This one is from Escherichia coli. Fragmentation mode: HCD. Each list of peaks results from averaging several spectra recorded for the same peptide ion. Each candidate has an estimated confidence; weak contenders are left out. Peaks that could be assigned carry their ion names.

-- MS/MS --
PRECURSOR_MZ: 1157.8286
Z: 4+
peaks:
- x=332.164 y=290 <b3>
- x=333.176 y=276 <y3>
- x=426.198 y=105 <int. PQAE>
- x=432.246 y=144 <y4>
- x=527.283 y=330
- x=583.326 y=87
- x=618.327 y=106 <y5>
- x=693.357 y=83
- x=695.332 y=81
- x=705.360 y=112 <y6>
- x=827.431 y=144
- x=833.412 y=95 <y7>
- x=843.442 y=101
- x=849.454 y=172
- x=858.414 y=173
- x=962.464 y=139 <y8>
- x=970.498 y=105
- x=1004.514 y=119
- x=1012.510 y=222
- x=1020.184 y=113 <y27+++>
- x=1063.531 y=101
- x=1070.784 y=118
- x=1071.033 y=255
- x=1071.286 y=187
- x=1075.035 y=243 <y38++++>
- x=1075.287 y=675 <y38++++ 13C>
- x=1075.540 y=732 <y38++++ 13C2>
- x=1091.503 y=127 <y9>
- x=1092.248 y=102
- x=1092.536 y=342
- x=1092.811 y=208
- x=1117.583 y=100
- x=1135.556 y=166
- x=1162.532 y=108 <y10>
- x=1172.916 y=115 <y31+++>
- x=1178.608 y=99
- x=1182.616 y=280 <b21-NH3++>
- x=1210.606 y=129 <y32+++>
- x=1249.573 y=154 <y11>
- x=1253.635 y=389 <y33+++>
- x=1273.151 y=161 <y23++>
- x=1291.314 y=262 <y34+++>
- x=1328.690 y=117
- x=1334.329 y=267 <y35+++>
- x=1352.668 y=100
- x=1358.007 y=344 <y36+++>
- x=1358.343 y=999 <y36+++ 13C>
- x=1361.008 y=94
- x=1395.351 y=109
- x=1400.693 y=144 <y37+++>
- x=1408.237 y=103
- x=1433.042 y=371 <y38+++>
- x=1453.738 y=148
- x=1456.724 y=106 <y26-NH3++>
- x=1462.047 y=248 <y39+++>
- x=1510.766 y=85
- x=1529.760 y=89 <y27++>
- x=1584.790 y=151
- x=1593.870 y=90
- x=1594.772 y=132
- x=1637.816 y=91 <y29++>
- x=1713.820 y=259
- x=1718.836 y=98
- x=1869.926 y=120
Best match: MLSPQAELELLETDERLDALLERLEAGETLSAEEQSWVDAK
Posterior probability: 99%
Modifications: none; Matched intensity: 60%; Bond coverage: 21 of 40; From protein: Der GTPase-activating protein YihI (yihI, P0A8H6); Position in protein: 92-132; Organism: Escherichia coli